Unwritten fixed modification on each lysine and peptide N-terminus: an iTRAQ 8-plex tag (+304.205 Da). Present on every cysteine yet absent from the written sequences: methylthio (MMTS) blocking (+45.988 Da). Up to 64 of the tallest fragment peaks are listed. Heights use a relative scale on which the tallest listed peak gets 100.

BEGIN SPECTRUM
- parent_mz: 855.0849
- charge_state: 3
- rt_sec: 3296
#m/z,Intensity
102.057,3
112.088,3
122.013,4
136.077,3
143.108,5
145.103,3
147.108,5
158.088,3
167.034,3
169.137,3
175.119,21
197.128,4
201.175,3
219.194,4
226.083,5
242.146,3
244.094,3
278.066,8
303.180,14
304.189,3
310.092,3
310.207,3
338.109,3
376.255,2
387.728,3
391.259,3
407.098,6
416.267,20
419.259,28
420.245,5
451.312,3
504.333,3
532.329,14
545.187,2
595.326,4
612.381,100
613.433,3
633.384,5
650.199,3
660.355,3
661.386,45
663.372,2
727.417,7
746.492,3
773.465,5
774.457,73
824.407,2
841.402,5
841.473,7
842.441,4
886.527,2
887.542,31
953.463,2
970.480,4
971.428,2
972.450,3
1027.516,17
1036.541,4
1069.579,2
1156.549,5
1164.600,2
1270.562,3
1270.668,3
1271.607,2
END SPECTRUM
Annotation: y1 +R 175.119 | y2 +Q 303.180 | y3 +L 416.267 | y5 +PV 612.381 | y6 +D 727.417 | y8 +EN 970.480 | y9 +G 1027.516 | y10 +E 1156.549 | b1 +N 419.259 | b3 +IE 661.386 | b4 +L 774.457 | b5 +I 887.542 | b6 +C 1036.541 | b7 +Q 1164.600 | y8-NH3 953.463 | a1 391.259 | a3 633.384 | int PV 197.128 | int EN-H2O 226.083 | int EN 244.094 | imm R-NH3 112.088
Sequences that fit:
#1 NIELICQENEGENDPVLQR (confidence 0.99)
Modifications: only the fixed ones; Elemental formula: C99[13C]7H175N30[15N]O38S2; Error: -1.3 ppm; Matched intensity: 72%; Bond coverage: 14 of 18; Order not shown by the fragments: I2-E3, E8-N9, E12-N13, P15-V16

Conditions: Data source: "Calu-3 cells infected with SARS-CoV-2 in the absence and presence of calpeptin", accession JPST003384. Sample origin: Homo sapiens. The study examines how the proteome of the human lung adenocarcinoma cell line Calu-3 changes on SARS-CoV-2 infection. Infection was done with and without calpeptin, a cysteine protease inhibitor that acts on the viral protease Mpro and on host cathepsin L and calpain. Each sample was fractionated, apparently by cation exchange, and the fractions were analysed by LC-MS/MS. Recorded for this sample: strain: Calu-3; material: cells. Digestion protease: trypsin. What were the spectra measured on? TripleTOF 5600.